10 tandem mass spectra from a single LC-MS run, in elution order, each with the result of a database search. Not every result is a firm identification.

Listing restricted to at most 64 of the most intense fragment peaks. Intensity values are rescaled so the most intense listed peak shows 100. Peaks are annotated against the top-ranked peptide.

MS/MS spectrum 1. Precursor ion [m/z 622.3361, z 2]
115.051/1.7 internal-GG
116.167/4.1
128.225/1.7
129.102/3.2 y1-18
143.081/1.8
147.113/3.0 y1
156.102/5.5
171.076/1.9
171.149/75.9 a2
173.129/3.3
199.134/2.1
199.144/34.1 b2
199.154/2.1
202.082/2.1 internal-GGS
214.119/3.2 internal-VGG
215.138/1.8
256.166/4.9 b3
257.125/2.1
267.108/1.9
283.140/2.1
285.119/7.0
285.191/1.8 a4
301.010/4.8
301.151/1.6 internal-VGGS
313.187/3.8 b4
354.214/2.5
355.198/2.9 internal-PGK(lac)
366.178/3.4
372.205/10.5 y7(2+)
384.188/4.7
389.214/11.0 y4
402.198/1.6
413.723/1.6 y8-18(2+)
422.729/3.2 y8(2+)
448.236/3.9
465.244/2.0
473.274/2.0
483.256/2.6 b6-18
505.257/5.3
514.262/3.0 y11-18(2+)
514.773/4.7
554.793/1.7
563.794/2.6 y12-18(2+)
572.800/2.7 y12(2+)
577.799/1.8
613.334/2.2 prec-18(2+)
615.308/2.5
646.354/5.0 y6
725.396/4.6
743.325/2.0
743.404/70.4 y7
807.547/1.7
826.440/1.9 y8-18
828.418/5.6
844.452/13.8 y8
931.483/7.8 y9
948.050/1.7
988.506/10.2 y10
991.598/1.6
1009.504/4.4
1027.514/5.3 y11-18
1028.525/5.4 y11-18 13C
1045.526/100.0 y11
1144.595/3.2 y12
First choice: VVGGSTPGK(lac)GGQK (confidence 90%)

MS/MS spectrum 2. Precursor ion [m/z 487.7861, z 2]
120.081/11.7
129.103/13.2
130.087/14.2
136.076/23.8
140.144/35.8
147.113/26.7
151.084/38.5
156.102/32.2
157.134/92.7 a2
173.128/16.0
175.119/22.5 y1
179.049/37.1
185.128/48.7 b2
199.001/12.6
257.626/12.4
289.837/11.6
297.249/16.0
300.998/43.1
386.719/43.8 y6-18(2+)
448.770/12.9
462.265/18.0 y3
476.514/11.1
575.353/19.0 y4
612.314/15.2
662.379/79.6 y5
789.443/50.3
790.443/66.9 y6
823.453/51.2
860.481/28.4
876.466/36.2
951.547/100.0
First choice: ALQSLK(lac)SR (confidence 75%); something else (confidence 25%)

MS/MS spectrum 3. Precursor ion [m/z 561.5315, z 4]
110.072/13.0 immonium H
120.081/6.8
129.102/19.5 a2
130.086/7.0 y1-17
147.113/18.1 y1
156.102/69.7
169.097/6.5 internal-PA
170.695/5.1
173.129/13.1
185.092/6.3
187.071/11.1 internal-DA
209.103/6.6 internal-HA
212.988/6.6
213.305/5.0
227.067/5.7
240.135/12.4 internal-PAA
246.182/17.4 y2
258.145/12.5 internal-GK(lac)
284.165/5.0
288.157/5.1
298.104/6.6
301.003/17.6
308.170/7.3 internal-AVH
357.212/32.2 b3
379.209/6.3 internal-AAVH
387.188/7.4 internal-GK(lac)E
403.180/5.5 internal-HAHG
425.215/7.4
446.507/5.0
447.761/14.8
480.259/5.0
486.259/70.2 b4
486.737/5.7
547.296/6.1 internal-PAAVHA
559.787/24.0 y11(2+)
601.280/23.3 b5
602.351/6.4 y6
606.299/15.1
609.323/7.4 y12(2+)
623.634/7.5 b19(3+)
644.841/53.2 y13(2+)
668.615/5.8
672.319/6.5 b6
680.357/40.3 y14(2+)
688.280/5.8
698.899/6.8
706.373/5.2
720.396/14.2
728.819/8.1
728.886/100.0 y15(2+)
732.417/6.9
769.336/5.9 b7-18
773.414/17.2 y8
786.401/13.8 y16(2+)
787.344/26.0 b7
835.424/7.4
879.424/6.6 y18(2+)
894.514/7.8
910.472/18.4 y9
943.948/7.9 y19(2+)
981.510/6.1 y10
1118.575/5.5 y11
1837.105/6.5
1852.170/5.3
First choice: VGK(lac)EDADPAAVHAHGNGLGEVK (confidence 85%); something else (confidence 15%)

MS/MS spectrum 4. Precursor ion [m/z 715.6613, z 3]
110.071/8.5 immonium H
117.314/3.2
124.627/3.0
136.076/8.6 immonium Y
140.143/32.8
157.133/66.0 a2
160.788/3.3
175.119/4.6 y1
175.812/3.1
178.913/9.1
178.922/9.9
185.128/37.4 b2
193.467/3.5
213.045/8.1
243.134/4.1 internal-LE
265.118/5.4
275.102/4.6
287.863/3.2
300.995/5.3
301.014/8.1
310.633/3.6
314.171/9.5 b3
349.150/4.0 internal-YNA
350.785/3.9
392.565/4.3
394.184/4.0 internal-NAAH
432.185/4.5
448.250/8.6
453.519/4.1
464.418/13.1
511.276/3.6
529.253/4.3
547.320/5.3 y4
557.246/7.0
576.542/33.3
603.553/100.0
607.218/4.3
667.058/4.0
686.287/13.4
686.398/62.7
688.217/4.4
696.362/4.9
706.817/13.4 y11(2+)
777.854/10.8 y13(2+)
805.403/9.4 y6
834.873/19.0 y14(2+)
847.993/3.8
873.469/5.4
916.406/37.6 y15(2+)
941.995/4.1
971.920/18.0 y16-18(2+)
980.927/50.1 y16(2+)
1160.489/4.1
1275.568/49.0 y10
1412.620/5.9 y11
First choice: ALEYNAAHPEEDEEATK(lac)R (confidence 45%); something else (confidence 55%)

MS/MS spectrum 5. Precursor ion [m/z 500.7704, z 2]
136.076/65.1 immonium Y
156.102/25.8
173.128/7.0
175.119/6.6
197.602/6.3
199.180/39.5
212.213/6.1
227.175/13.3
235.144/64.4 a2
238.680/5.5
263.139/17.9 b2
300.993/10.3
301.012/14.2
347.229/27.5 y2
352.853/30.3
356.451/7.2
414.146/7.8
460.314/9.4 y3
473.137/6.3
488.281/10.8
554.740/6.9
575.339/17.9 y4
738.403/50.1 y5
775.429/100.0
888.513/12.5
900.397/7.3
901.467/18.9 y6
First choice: VYYDIK(lac)K (confidence 85%); something else (confidence 15%)

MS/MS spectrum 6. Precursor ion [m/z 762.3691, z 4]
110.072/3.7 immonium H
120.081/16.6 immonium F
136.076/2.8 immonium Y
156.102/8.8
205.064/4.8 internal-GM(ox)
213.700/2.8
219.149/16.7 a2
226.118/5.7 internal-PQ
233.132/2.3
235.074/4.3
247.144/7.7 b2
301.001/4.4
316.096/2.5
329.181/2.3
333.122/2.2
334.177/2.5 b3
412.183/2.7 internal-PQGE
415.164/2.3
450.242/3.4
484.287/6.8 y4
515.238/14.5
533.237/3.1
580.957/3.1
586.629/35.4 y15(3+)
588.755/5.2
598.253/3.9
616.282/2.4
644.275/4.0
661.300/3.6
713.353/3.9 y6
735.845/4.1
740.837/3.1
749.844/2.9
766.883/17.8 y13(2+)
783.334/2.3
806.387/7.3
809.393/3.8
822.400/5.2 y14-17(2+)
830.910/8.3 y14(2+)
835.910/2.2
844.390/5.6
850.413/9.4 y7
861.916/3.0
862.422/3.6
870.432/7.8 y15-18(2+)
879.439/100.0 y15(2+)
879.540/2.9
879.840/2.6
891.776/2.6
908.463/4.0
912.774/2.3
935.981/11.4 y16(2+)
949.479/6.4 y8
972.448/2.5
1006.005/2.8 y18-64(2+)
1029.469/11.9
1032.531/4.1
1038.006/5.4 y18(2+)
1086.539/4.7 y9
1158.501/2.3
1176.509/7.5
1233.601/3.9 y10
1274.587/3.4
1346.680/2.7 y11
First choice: FVSMYK(hib)Q(deam)GM(ox)LPQGEIFHVHNDSHLK isolated at M+1 (confidence 30%); FVSMYK(hib)QGM(ox)LPQGEIFHVHNDSHLK isolated at M+2 (confidence 5%); something else (confidence 65%)
The 1 Da shift has two readings: isotope or deamidation.

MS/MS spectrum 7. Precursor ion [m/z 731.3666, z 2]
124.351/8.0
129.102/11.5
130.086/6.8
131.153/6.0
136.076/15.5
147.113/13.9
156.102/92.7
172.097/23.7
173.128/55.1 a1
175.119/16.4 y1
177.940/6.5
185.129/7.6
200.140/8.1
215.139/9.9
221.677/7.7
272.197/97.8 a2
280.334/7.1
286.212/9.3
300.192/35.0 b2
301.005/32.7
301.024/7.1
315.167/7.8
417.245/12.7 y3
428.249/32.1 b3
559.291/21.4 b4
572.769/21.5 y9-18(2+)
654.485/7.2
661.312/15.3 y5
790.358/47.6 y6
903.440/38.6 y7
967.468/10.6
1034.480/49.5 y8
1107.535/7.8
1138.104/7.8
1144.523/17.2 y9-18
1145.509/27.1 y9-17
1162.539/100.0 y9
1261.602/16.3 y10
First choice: K(lac)VQMIEEDLER (confidence 90%)

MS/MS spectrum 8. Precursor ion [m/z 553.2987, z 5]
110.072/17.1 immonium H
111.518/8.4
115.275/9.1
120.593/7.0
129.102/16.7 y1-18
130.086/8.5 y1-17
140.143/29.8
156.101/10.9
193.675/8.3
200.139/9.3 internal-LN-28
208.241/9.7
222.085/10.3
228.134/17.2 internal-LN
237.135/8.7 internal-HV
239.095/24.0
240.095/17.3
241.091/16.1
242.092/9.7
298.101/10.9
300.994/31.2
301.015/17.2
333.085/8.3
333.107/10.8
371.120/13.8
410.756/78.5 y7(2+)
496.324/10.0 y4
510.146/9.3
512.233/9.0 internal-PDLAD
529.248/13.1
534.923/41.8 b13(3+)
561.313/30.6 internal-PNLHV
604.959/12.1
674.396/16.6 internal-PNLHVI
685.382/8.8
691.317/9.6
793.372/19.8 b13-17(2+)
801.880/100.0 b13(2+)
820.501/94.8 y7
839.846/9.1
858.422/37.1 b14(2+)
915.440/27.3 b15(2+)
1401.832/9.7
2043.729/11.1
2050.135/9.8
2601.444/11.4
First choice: K(lac)DFHEPKHPDLADLNIPNLHVIK (confidence 20%); KDFHEPK(lac)HPDLADLNIPNLHVIK (confidence 10%); something else (confidence 70%)
Same sequence; the site is what is uncertain.

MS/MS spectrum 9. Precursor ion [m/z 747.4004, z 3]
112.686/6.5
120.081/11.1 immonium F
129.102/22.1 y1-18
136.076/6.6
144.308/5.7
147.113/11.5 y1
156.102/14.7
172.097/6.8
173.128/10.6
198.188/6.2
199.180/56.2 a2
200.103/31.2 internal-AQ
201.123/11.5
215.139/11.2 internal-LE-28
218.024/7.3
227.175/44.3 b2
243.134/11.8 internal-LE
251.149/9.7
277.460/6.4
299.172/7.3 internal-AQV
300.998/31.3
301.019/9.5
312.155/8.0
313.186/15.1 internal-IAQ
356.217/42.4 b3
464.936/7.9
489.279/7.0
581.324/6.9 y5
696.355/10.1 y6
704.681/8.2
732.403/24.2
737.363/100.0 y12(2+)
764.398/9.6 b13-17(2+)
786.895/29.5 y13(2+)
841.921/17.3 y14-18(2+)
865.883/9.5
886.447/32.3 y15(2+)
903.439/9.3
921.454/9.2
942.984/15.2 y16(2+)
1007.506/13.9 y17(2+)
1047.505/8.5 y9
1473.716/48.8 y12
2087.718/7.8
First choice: LLEIAQVPK(lac)EHVDDFTSVK (confidence 90%)

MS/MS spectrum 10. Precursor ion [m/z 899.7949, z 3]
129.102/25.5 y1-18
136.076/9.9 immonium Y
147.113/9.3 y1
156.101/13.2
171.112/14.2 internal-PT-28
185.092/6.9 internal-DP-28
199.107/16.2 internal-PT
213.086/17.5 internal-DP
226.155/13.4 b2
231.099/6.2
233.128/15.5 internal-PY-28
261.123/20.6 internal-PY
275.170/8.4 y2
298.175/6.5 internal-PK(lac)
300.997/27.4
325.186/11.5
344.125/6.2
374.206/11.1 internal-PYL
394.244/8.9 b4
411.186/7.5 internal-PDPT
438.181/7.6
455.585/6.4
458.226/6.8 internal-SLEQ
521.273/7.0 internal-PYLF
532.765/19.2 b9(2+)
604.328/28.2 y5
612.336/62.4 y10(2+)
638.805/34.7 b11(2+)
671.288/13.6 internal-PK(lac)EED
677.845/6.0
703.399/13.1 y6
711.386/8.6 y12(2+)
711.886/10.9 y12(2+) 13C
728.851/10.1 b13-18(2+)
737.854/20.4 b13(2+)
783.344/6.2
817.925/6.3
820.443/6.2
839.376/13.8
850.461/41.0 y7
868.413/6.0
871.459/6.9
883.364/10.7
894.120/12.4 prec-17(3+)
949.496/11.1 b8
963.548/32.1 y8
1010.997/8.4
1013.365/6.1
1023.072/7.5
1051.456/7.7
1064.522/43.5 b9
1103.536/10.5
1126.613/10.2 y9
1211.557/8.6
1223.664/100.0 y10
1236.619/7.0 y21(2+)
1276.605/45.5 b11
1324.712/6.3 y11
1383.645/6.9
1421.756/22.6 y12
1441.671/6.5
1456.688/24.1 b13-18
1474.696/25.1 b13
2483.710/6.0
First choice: PKPAPK(lac)EEDPDPTPYLFVSLEQK (confidence 90%)

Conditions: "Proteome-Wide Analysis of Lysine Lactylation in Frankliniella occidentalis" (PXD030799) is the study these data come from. The sample was taken from Frankliniella sp. BIOUG14947-G11. Sample details: material: whole insect; extract: anti-lactyllysine immunoaffinity enrichment. Digested with trypsin. Recorded with HCD fragmentation (instrument: Q Exactive HF).